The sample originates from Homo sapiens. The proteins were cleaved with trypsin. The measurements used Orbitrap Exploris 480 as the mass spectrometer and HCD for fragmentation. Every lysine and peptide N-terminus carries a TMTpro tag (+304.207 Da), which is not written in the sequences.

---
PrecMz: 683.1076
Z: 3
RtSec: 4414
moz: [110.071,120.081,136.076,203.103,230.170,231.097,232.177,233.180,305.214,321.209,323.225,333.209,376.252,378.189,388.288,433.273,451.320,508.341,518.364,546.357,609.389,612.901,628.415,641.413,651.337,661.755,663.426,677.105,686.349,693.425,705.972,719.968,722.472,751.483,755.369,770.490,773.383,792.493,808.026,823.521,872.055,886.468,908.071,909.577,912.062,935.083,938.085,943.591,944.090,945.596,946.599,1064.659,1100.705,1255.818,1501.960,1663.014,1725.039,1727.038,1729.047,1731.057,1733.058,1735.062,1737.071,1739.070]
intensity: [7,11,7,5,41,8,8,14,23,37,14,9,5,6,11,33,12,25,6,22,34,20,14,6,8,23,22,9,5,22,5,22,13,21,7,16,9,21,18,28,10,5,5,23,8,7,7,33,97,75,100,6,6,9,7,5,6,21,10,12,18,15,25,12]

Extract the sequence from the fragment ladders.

The uncharged mass of the precursor at m/z 683.1076 (3+) is 2046.301 Da.

The y series goes from the C-terminus, and its starting value is water plus a proton (19.018):
y1 451.320: +432.302 = K(+304.21)
y2 508.341: +57.021 = G
y3 609.389: +101.048 = T
y4 722.472: +113.083 = L/I
y5 823.521: +101.049 = T
y6 1255.818: +432.297 = K(+304.21)
y8 1501.960: +246.142 = a gap (could be F + V, in either order)
Last y ion to whole peptide (MH+): 545.35 = a gap (could be L/I + Q, after taking off the terminal +304.21, in either order)

b ions read from the N-terminal end; the starting point is a proton (1.007):
b1 433.273: +432.266 = Q with the terminal +304.21
b2 546.357: +113.084 = L/I
b3 693.425: +147.068 = F
b4 792.493: +99.068 = V

The matching sequence is QIFVKTLTGK, which has a calculated mass of 2046.302 Da. The mass differences alone cannot distinguish L from I.

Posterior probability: 99%
Peak identities: 451.320 = y1, 508.341 = y2, 609.389 = y3, 722.472 = y4, 823.521 = y5, 1255.818 = y6, 628.415 = y6^2, 1501.960 = y8, 751.483 = y8^2, 808.026 = y9^2, 433.273 = b1, 546.357 = b2, 693.425 = b3, 792.493 = b4, 612.901 = b5^2, 663.426 = b6^2, 719.968 = b7^2, 770.490 = b8^2, 518.364 = a2, 677.105 = prec-18^3, 120.081 = immonium F, 305.214 = tag ion